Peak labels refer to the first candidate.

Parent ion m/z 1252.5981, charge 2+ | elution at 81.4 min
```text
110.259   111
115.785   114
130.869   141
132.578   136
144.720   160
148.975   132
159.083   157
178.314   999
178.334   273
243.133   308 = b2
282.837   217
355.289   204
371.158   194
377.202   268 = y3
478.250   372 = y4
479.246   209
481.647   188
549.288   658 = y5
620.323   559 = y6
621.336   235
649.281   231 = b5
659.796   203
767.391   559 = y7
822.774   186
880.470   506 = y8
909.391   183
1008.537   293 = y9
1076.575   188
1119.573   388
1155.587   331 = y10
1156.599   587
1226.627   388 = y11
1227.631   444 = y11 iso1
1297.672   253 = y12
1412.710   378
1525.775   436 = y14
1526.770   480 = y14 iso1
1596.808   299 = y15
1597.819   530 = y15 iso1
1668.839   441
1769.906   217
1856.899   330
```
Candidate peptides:
1) LEYDQSTAANNAAFQIFAATTEK: almost certain, 99%
Chemical formula: C110H166N28O39
Calculated mass: 2503.1867 Da
Precursor error: -2.0 ppm
Matched intensity: 51%
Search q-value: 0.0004

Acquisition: The study's record names Yarrowia lipolytica and Rhodotorula toruloides. Sample conditions: strain: IFO0880; material: cells; method: label-free data-dependent acquisition, Orbitrap Fusion Lumos. Protein cleavage by trypsin. Fragmentation method: HCD.